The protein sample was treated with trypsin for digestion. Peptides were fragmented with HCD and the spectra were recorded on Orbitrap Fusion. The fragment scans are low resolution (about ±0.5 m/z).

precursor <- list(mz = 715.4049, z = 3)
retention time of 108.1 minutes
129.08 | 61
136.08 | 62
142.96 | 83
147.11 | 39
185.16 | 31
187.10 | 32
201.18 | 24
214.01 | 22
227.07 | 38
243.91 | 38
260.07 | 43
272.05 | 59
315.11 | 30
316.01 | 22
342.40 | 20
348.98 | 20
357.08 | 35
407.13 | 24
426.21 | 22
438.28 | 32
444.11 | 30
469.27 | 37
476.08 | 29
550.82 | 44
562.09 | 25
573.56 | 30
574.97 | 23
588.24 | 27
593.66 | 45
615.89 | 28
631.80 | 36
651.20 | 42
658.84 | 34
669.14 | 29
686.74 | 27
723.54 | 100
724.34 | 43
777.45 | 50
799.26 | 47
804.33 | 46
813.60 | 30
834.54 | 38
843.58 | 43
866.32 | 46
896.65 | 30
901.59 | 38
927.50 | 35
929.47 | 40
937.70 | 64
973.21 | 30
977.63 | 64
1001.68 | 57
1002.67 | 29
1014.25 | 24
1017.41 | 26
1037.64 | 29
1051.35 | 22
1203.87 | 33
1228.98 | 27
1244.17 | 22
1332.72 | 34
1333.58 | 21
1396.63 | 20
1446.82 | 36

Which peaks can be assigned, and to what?
147.11,y1 +K
260.07,y2 +L
187.10,y3(2+) +L
444.11,y4 +A
799.26,y7 +QQV
927.50,y8 +K
1332.72,y11 +EYL
723.54,y12(2+) +I
901.59,y15(2+) +DQI
1001.68,y17(2+) +EA
142.96,b2 +AA
272.05,b3 +E
129.08,y1-18
426.21,y4-18
136.08,imm(Y)
1333.58,y11+i

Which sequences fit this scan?
AAEADQIIEYLKQQVALLK - 99%

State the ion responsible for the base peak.
Ion: y12(2+). m/z: 723.54. Corresponds to the last 12 residues (IEYLKQQVALLK), charge 2+.